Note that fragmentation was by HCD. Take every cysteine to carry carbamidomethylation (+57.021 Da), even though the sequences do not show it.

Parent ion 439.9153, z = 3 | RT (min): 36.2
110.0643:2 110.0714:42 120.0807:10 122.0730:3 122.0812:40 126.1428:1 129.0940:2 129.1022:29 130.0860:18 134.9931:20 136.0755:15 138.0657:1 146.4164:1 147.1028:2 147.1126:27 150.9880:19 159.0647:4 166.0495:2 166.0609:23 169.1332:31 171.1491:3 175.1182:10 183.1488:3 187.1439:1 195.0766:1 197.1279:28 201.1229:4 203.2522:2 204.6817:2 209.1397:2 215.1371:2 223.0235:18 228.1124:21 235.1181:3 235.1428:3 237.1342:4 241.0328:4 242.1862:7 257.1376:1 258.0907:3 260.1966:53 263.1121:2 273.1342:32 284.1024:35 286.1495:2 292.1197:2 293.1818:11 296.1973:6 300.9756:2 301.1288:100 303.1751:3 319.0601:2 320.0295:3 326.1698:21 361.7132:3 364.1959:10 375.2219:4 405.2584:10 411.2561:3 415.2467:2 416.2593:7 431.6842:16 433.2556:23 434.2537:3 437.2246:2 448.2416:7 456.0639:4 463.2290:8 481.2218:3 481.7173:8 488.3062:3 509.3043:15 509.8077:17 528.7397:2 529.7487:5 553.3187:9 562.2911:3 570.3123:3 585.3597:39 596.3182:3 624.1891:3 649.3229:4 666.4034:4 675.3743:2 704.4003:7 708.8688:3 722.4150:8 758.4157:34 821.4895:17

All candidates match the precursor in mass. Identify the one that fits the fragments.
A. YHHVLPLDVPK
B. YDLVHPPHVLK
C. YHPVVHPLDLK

C. For the b and y ions, the match counts are 3 for A, 2 for B and 12 for C.

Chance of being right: 0.99
Assigned peaks:
ion	m/z
b2	301.1288
y2	260.1966
immonium H	110.0714
y5	585.3597
a2	273.1342
internal PV-CO	169.1332
y1-H2O	129.1022
internal PV	197.1279
y1	147.1126
internal HPVV	433.2556
internal PLD	326.1698
y1-NH3	130.0860
y7	821.4895
y9++ isotope	509.8077
y9++	509.3043
immonium Y	136.0755
y5++	293.1818
internal HPLD	463.2290
y6	722.4150
y6-H2O	704.4003
y2-H2O	242.1862
internal PVV	296.1973
y3	375.2219
internal VH	237.1342
b5	596.3182
internal HP	235.1181
y6++	361.7132
y4	488.3062
internal VH-CO	209.1397